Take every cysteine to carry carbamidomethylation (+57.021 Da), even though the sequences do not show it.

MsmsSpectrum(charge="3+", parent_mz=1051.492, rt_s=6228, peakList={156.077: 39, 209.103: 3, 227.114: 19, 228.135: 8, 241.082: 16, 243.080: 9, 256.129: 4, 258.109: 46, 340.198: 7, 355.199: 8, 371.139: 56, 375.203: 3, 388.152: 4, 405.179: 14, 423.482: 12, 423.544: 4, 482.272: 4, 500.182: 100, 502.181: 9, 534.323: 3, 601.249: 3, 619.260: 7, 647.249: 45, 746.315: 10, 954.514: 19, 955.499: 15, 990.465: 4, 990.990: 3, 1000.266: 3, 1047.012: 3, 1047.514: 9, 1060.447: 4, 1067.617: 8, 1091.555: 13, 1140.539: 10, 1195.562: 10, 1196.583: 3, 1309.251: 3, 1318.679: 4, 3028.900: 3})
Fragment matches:
156.08  y1
227.11  y2
340.20  y3
482.27  y5
954.51  y9
1091.56  y10
1318.68  y12
990.47  y18(2+)
1047.01  y19(2+)
243.08  b2
371.14  b3
500.18  b4
647.25  b5
746.32  b6
1060.45  b8
209.10  y2-H2O
1195.56  y21-NH3(2+)
228.14  internal VQ
258.11  internal QE
375.20  internal FVQ
405.18  internal QEF
Best hit: (-17.03)-QMQEFVQWLNSEEAMNLHPVEFAALAH
Estimated confidence: secure
Also possible: nothing close
Calculated mass: 3151.4532 Da
Bonds covered: 14 of 26
Taxon: Homo sapiens

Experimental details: Organism(s): Homo sapiens. Sample details: method: LC-MS/MS Q Exactive. Fragmentation | HCD.